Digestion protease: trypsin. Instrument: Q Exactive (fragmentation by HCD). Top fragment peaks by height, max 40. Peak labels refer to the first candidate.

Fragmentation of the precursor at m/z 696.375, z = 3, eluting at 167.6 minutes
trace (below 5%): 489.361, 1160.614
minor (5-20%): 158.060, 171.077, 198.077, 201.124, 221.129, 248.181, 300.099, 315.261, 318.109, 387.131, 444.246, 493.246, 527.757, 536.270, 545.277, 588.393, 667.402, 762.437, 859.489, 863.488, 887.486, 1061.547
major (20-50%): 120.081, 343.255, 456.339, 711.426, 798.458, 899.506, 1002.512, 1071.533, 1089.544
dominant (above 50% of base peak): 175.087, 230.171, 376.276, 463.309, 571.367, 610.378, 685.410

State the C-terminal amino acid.
Lysine (K)

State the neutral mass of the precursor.
The value is 2086.103 Da, the product of (m/z − 1.00728) and 3.

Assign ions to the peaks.
463.309 is y2; 685.410 is b4; 230.171 is tag ion; 610.378 is y3; 571.367 is b3; 376.276 is y1; 1071.533 is b7-H2O; 1002.512 is b6; 456.339 is b2; 343.255 is b1; 711.426 is y4; 1089.544 is b7; 798.458 is y5; 899.506 is y6; 120.081 is Imm-F; 315.261 is a1; 887.486 is b5; 318.109 is int. W(+15.99)D; 201.124 is int. VT; 667.402 is b4-H2O; 859.489 is a5; 1061.547 is a7

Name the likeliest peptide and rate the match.
(+229.16)-LLDNW(+15.99)DSVTSTFSK(+229.16)
Confidence: fairly high, 90%

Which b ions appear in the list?
b1, b2, b3, b4, b5, b6 and b7.